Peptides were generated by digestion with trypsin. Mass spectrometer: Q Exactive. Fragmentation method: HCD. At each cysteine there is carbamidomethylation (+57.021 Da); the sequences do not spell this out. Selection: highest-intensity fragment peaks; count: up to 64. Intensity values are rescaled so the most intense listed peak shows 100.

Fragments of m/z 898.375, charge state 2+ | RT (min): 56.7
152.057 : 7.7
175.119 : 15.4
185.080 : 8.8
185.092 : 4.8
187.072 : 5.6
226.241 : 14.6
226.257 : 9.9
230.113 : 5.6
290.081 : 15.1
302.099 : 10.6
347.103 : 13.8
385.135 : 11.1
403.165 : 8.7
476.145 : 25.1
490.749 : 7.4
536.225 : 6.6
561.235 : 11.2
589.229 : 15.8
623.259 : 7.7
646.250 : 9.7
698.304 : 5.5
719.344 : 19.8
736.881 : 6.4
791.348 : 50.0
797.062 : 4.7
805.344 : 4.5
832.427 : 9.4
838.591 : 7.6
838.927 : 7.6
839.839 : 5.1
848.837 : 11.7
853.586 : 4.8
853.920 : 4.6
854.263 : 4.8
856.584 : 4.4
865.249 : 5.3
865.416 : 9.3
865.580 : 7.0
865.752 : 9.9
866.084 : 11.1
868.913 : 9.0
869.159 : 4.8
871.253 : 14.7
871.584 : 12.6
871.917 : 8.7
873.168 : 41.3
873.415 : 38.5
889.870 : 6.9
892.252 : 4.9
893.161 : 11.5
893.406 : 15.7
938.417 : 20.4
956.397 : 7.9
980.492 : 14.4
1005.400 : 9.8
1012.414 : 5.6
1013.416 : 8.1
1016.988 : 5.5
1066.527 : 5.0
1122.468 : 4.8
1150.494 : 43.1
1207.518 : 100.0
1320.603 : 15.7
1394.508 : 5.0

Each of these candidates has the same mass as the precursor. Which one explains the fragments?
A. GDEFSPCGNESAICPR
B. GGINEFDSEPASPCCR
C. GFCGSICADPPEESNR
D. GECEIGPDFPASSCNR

Answer: D

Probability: 0.99
Fragment annotation: 1207.518 (y(11)), 791.348 (y(7)), 1150.494 (y(10)), 476.145 (b(4)), 938.417 (y(8)), 589.229 (b(5)), 1320.603 (y(12)), 175.119 (y(1)), 290.081 (int(EC)), 347.103 (b(3)), 561.235 (a(5)), 1005.400 (b(9)), 646.250 (b(6)), 403.165 (int(CEI)), 623.259 (y(5)), 536.225 (y(4)), 187.072 (b(2)), 805.344 (y(14)^2+)